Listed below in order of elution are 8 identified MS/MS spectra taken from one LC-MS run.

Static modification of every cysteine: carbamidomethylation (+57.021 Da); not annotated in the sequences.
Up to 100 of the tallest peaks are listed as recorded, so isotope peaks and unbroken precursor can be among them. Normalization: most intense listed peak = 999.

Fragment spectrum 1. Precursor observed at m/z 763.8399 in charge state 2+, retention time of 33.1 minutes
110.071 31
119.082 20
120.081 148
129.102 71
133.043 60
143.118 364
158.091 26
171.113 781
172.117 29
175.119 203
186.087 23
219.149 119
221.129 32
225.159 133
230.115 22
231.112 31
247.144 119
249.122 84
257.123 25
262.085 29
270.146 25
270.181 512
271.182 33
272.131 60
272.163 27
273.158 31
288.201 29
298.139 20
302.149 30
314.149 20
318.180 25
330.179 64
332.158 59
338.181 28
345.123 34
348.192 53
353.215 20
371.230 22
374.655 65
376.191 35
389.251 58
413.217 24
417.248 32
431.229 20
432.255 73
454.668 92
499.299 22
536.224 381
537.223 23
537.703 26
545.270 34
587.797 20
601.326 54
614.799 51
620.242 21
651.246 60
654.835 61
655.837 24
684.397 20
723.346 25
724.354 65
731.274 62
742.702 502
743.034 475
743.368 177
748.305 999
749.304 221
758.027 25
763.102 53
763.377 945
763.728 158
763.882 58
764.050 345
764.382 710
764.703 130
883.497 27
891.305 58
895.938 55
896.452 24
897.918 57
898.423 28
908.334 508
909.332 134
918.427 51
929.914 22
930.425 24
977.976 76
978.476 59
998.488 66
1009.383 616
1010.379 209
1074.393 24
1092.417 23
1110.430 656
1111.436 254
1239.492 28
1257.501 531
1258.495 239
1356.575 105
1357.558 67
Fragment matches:
ion	m/z
y1 +R	175.119
y4 +GGS	376.191
y5 +C	536.224
y6 +D	651.246
y7 +P	748.305
y7^2+	374.655
y8 +C	908.334
y8^2+	454.668
y9 +T	1009.383
y10 +T	1110.430
y11 +F	1257.501
y12 +V	1356.575
b2 +AV	171.113
b3 +V	270.181
b4 +F	417.248
y1-NH3	158.091
y3-NH3	302.149
y7-NH3	731.274
y8-NH3	891.305
y10-H2O	1092.417
y11-H2O	1239.492
y11-H2O^2+	620.242
b6-H2O	601.326
a2	143.118
int. VF-CO	219.149
int. FT-CO	221.129
int. FT-H2O	231.112
int. VF	247.144
int. FT	249.122
int. TC	262.085
int. VFT-H2O	330.179
int. VFT	348.192
imm F	120.081
imm C(cam)	133.043
b2 13C	172.117
b3 13C	271.182
y5 13C	537.223
y7 13C	749.304
y8 13C	909.332
y9 13C	1010.379
y10 13C	1111.436
y11 13C	1258.495
Possible identities:
* AVVFTTCPDCGGSR, confident, 99%
Neutral mass: 1525.665 Da

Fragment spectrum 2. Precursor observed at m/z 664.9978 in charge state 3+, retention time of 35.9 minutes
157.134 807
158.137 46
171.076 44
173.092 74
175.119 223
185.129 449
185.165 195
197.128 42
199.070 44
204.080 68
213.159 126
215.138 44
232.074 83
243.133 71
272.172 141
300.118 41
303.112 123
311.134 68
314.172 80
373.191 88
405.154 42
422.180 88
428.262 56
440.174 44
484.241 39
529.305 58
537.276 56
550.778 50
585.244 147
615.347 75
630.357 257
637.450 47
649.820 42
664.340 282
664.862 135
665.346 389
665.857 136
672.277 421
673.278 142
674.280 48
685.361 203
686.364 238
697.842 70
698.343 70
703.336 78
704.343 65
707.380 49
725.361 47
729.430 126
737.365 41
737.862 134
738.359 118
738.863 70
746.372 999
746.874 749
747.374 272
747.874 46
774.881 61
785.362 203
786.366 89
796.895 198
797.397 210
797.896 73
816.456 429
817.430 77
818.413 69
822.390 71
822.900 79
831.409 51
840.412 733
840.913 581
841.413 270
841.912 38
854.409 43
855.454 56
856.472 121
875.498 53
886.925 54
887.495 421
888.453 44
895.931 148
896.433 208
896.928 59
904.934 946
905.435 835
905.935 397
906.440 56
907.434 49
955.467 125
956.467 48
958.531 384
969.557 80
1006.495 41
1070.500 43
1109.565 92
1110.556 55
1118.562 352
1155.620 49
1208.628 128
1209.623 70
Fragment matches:
ion	m/z
y1 +R	175.119
y3 +SC	422.180
y4 +Y	585.244
y5 +S	672.277
y6 +I	785.362
y8 +AV	955.467
y9 +D	1070.500
y12^2+ +PRA	697.842
y13^2+ +P	746.372
y14^2+ +T	796.895
y15^2+ +S	840.412
y16^2+ +E	904.934
b2 +AL	185.129
b3 +E	314.172
b11	1109.565
b12 +V	1208.628
y3-NH3	405.154
y13-H2O^2+	737.365
y13-NH3^2+	737.862
y15-H2O^2+	831.409
y16-H2O^2+	895.931
b5-H2O	484.241
a2	157.134
int. VI-CO	185.165
int. VI	213.159
int. LE-CO	215.138
int. LE	243.133
int. PPRAD	537.276
a2 13C	158.137
y5 13C	673.278
y5 13C2	674.280
y12^2+ 13C	698.343
y13-NH3^2+ 13C	738.359
y13-NH3^2+ 13C2	738.863
y13^2+ 13C	746.874
y13^2+ 13C2	747.374
y13^2+ 13C3	747.874
y6 13C	786.366
y14^2+ 13C	797.397
y14^2+ 13C2	797.896
y15^2+ 13C	840.913
y15^2+ 13C2	841.413
y15^2+ 13C3	841.912
y16-H2O^2+ 13C	896.433
y16-H2O^2+ 13C2	896.928
y16^2+ 13C	905.435
y16^2+ 13C2	905.935
y16^2+ 13C3	906.440
y8 13C	956.467
b12 13C	1209.623
Possible identities:
* ALESTPPRADAVISYSCR, confident, 99%
Neutral mass: 1991.972 Da

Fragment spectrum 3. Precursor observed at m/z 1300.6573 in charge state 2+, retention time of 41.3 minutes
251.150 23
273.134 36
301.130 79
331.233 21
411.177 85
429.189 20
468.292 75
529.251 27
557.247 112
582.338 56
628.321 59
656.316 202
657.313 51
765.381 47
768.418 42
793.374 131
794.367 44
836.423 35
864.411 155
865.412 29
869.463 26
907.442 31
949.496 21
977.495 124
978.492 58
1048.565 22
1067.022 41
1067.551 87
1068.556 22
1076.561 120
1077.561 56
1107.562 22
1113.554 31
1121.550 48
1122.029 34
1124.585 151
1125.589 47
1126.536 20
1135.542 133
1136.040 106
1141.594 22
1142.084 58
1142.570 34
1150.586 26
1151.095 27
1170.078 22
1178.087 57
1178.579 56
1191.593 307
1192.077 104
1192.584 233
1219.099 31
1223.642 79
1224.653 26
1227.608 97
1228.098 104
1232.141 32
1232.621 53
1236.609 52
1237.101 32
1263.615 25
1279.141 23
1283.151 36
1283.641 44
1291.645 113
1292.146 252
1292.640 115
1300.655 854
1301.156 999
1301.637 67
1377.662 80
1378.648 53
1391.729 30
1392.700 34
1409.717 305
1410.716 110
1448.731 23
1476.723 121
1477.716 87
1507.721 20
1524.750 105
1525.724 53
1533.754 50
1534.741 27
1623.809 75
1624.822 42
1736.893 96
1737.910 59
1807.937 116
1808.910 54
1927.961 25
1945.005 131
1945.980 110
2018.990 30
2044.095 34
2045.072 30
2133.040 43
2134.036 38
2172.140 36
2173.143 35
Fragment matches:
ion	m/z
y3 +LAK	331.233
y4 +H	468.292
y5 +N	582.338
y6 +W	768.418
y7 +T	869.463
y9 +PT	1067.551
y10 +G	1124.585
y11 +V	1223.642
y13 +GE	1409.717
y14 +D	1524.750
y15 +V	1623.809
y16 +L	1736.893
y17 +A	1807.937
y18 +H	1945.005
y19 +V	2044.095
y21 +GA	2172.140
y22^2+ +Q	1150.586
y23^2+ +Y	1232.141
b2 +HY	301.130
b3 +Q	429.189
b5 +GA	557.247
b6 +V	656.316
b7 +H	793.374
b8 +A	864.411
b9 +L	977.495
b10 +V	1076.561
b11 +D	1191.593
b13 +GE	1377.662
b14 +V	1476.723
b15 +G	1533.754
b19	2018.990
b20 +N	2133.040
b20^2+	1067.022
b21^2+ +H	1135.542
b22^2+ +L	1192.077
b23^2+ +A	1227.608
y10-NH3	1107.562
y13-H2O	1391.729
y13-NH3	1392.700
y14-NH3	1507.721
y18-NH3	1927.961
y22-H2O^2+	1141.594
y22-NH3^2+	1142.084
b3-H2O	411.177
b21-H2O^2+	1126.536
b23-NH3^2+	1219.099
a2	273.134
a5	529.251
a6	628.321
a7	765.381
a8	836.423
a9	949.496
a10	1048.565
a14	1448.731
p-H2O^2+	1291.645
p-NH3^2+	1292.146
p^2+	1300.655
int. HL	251.150
b6 13C	657.313
b8 13C	865.412
b9 13C	978.492
y9 13C	1068.556
b10 13C	1077.561
y10 13C	1125.589
b21^2+ 13C	1136.040
y22^2+ 13C	1151.095
b22^2+ 13C	1192.584
y11 13C	1224.653
p-NH3^2+ 13C	1292.640
p^2+ 13C	1301.156
y13 13C	1410.716
b14 13C	1477.716
y15 13C	1624.822
y16 13C	1737.910
b20 13C	2134.036
y21 13C	2173.143
Possible identities:
* HYQGAVHALVDGEVGPTTWNHLAK, confident, 99%
Neutral mass: 2599.300 Da

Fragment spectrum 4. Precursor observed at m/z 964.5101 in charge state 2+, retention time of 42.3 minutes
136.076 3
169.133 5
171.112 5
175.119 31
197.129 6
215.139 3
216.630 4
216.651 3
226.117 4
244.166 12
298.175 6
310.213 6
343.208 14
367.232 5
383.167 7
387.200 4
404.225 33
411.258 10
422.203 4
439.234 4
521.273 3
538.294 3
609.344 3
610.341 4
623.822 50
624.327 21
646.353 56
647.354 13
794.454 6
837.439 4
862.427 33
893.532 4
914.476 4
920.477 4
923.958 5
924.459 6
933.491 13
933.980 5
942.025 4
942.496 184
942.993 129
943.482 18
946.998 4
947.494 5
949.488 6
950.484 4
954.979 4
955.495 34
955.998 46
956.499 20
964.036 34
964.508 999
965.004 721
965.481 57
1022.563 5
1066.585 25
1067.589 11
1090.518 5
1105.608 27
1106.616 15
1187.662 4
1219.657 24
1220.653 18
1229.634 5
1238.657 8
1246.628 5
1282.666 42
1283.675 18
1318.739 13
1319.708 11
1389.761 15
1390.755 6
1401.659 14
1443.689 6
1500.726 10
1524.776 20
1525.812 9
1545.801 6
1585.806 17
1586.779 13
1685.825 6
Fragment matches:
ion	m/z
y1 +R	175.119
y4 +AGT	404.225
y6 +IE	646.353
y8 +TD	862.427
y10 +LD	1090.518
y11 +R	1246.628
y11^2+	623.822
b3 +TPV	298.175
b4 +I	411.258
b10	1066.585
b12 +TD	1282.666
b14 +IE	1524.776
y4-NH3	387.200
y11-NH3	1229.634
y13-NH3	1401.659
y14-NH3	1500.726
a2	171.112
p-H2O^2+	955.495
p-NH3^2+	955.998
p^2+	964.508
int. PV-CO	169.133
int. PV	197.129
int. PVI	310.213
y11^2+ 13C	624.327
y6 13C	647.354
p-NH3^2+ 13C	956.499
p^2+ 13C	965.004
b10 13C	1067.589
b12 13C	1283.675
Possible identities:
* TPVIVGDRLDTDIEAGTR, probable, 90%
Neutral mass: 1927.006 Da

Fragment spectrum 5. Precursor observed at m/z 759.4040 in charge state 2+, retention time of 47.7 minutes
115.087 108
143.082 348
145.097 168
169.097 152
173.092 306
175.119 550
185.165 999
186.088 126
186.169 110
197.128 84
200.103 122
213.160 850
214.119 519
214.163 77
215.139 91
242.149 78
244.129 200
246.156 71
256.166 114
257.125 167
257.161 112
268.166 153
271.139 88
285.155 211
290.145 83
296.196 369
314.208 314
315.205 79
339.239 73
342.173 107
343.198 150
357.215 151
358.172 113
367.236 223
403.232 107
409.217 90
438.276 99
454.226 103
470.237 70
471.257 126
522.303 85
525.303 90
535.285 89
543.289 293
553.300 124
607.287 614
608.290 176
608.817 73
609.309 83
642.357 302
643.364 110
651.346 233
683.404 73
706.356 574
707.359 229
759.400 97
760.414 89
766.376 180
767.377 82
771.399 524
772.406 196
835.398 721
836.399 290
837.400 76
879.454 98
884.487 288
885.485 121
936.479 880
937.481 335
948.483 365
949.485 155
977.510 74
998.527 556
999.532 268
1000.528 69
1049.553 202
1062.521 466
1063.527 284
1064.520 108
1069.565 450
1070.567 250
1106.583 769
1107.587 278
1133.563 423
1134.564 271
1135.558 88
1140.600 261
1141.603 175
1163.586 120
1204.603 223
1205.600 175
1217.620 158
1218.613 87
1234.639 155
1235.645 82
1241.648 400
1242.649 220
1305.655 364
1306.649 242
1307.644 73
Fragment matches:
ion	m/z
y1 +R	175.119
y2 +D	290.145
y3 +L	403.232
y5 +GM(ox)	607.287
y6 +V	706.356
y7 +E	835.398
y8 +L	948.483
y9 +N	1062.521
y10 +A	1133.563
y11 +A	1204.603
y12 +T	1305.655
b2 +VL	213.160
b3 +T	314.208
b7	683.404
y5-CH4SO	543.289
y6-CH4SO	642.357
y7-CH4SO	771.399
y8-CH4SO	884.487
y9-CH4SO	998.527
y10-CH4SO	1069.565
y11-CH4SO	1140.600
y12-CH4SO	1241.648
b3-H2O	296.196
b4-H2O	367.236
b5-H2O	438.276
b6-NH3	553.300
a2	185.165
p^2+	759.400
int. TA-CO	145.097
int. TA	173.092
int. AN	186.088
int. LT-H2O	197.128
int. LT	215.139
int. TAA	244.129
int. AAN	257.125
int. LTAA	357.215
int. TAAN	358.172
a2 13C	186.169
b2 13C	214.163
y5 13C	608.290
y6-CH4SO 13C	643.364
y6 13C	707.359
y7-CH4SO 13C	772.406
y7 13C	836.399
y7 13C2	837.400
y8-CH4SO 13C	885.485
y8 13C	949.485
y9-CH4SO 13C	999.532
y9-CH4SO 13C2	1000.528
y9 13C	1063.527
y10-CH4SO 13C	1070.567
y10 13C	1134.564
y10 13C2	1135.558
y11-CH4SO 13C	1141.603
y11 13C	1205.600
y12-CH4SO 13C	1242.649
y12 13C	1306.649
y12 13C2	1307.644
Possible identities:
* VLTAANLEVGM(ox)LDR, confident, 99%
Neutral mass: 1516.793 Da
Another precursor seems to contribute: AAAAQGIGIDELYAR, 2+, precursor 759.90. Ions: b2 143.082, b3 214.119, y2 246.156, b4 285.155, y3 409.217, b6 470.237, y4 522.303, y5 651.346, y6 766.376, y7 879.454, y8 936.479, y10 1106.583, y11 1234.639

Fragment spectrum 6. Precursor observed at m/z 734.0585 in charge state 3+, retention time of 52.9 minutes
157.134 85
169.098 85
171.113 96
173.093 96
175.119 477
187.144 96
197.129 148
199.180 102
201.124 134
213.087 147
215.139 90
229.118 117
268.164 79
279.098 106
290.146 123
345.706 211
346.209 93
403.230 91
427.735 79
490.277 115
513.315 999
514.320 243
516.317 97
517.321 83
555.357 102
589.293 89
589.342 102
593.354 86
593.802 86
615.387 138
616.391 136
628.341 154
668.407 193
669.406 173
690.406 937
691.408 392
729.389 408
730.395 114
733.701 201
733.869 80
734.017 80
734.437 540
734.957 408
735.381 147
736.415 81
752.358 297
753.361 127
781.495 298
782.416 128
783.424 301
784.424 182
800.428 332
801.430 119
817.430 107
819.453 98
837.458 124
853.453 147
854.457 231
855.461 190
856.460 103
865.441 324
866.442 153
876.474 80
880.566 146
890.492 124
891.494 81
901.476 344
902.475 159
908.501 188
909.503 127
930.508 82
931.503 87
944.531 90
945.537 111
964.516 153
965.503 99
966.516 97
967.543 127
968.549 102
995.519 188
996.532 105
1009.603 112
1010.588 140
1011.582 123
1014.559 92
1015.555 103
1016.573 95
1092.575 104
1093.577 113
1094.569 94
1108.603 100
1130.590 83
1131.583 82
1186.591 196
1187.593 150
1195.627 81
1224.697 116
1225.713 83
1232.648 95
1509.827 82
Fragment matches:
ion	m/z
y1 +R	175.119
y2 +D	290.146
y5 +AVE	589.293
y6 +Y	752.358
y7 +I	865.441
y8 +V	964.516
y9 +Q	1092.575
b8	783.424
b10 +PD	995.519
b11 +I	1108.603
y6 13C	753.361
b8 13C	784.424
y7 13C	866.442
y9 13C	1093.577
Possible identities:
* KVADIAANPDIQVIYAVEDR, confident, 99%
Neutral mass: 2199.154 Da
Another precursor seems to contribute: APAHLVFTAYDLTATDPVAAR, 3+, precursor 734.05. Ions: b2 169.098, b5 490.277, y5 513.315, b6 589.342, y6 628.341, y7 729.389, b7 736.415, y8 800.428, b8 837.458, y9 901.476, b9 908.501, y10 1014.559, b11 1186.591

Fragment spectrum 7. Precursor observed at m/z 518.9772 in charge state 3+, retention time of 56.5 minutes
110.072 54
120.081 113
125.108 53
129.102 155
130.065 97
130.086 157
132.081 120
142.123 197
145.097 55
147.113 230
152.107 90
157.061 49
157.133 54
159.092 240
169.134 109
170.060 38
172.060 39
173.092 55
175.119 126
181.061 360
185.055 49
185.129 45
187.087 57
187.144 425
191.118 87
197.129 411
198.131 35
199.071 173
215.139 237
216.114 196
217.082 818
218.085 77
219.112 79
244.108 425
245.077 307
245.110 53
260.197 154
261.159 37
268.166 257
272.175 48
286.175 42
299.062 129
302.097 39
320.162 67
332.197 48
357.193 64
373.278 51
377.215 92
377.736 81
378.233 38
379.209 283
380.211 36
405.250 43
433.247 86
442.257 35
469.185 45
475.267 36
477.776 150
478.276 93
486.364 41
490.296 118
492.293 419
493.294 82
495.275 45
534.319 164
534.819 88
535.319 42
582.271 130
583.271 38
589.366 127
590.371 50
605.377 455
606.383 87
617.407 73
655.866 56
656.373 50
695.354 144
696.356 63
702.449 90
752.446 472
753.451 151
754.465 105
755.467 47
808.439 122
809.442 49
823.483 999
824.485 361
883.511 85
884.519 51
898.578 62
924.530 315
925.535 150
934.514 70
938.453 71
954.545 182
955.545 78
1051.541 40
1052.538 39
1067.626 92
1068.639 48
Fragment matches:
ion	m/z
y1 +R	175.119
y3 +TT	377.215
y4 +L	490.296
y5 +V	589.366
y6 +I	702.449
y8 +PV	898.578
y5 13C	590.371
Possible identities:
* GTSLQGLPVIVLTTR, probable, 90%
Neutral mass: 1553.910 Da
Another precursor seems to contribute: DEGWLAEHMLILK, 3+, precursor 518.94. Ions: y1 147.113, b2 245.077, y2 260.197, b3 302.097, y3 373.278, y4 486.364, y5 617.407, y6 754.465, y7 883.511, y8 954.545, y9 1067.626

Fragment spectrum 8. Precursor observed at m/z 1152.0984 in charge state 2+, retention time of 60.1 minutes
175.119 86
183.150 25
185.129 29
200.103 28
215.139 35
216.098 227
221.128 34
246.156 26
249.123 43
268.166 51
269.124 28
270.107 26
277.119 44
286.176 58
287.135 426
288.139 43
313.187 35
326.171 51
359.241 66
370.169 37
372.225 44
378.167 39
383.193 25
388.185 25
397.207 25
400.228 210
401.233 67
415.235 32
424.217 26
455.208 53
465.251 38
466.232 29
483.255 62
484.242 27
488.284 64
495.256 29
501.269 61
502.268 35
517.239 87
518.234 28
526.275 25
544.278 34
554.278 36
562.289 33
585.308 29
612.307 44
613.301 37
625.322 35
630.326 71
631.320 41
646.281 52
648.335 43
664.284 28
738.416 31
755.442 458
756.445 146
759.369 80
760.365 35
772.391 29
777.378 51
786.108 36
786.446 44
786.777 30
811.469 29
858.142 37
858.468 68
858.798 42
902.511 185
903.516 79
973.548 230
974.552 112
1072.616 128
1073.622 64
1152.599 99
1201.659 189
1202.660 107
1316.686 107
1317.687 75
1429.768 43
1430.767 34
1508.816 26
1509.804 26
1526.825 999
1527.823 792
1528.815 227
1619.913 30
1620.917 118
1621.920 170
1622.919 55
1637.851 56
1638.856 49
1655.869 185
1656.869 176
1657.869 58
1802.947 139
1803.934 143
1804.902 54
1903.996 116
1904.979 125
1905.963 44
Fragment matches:
ion	m/z
y1 +R	175.119
y2 +A	246.156
y3 +L	359.241
y4 +E	488.284
y7 +PAV	755.442
y8 +F	902.511
y9 +A	973.548
y10 +V	1072.616
y11 +E	1201.659
y12 +D	1316.686
y13 +L	1429.768
y14 +P	1526.825
y15 +E	1655.869
y16 +F	1802.947
y17 +T	1903.996
b2 +SQ	216.098
b3 +A	287.135
b5 +LT	501.269
b6 +F	648.335
b7 +E	777.378
y7-NH3	738.416
y14-H2O	1508.816
y15-H2O	1637.851
b3-H2O	269.124
b3-NH3	270.107
b4-NH3	383.193
b5-H2O	483.255
b5-NH3	484.242
b6-H2O	630.326
b7-H2O	759.369
int. AL	185.129
int. QA	200.103
int. LT	215.139
int. TF-CO	221.128
int. TF	249.123
int. PAV	268.166
int. FE	277.119
int. ALT	286.176
int. QAL	313.187
int. PLD	326.171
int. TFE	378.167
int. PAVE	397.207
int. VAFP	415.235
int. PLDEVA	625.322
b3 13C	288.139
b5 13C	502.268
y7 13C	756.445
y8 13C	903.516
y9 13C	974.552
y10 13C	1073.622
y11 13C	1202.660
y12 13C	1317.687
y13 13C	1430.767
y14 13C	1527.823
y14 13C2	1528.815
y15-H2O 13C	1638.856
y15 13C	1656.869
y15 13C2	1657.869
Possible identities:
* SQALTFEPLDEVAFPAVELAR, confident, 99%
Neutral mass: 2302.182 Da

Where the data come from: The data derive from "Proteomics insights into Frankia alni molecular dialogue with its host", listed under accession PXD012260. The material is from Frankia alni ACN14a. Recorded for this sample: strain: ACN14a. Proteolysis was carried out with trypsin. Analysis was carried out on Q Exactive.